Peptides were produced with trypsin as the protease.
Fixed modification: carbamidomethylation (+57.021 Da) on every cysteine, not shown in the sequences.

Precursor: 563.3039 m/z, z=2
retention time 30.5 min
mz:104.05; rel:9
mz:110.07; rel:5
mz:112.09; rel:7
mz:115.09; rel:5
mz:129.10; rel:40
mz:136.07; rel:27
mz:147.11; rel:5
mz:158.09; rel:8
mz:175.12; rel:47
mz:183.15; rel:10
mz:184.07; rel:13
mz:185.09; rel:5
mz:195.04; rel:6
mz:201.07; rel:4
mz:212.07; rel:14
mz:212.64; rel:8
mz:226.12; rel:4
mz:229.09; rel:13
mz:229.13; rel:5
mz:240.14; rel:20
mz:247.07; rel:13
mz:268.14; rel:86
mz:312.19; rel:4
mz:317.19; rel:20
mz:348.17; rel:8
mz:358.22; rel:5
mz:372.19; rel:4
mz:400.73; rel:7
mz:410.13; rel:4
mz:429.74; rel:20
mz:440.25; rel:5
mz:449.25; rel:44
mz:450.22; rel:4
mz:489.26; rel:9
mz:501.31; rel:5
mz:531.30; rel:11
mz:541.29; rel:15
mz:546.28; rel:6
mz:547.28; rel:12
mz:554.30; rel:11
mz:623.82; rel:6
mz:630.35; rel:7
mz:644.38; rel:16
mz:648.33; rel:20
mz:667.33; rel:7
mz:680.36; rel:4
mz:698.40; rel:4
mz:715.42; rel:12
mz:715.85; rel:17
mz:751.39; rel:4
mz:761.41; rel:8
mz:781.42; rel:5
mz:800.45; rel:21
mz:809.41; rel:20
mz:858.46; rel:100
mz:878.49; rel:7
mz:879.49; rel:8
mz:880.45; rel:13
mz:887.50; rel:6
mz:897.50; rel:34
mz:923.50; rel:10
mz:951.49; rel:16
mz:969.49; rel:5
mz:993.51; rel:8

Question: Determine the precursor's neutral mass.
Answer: Take the m/z, subtract 1.00728, multiply what remains by 2, and you get 1124.593 Da.

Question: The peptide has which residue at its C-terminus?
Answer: R = arginine.

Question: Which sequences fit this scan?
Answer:
#1 (-17.03)-QRPLTTEAAR (99%)

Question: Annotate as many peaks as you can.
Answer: 175.12 (y1), 317.19 (y3), 547.28 (y5), 648.33 (y6), 761.41 (y7), 858.46 (y8), 429.74 (y8 2+), 268.14 (b2), 809.41 (b7), 880.45 (b8), 951.49 (b9), 158.09 (y1-NH3), 229.13 (y2-NH3), 348.17 (b3-NH3), 240.14 (a2), 781.42 (a7), 923.50 (a9), 554.30 (precursor-H2O 2+), 312.19 (internal-PLT), 112.09 (immonium R-NH3)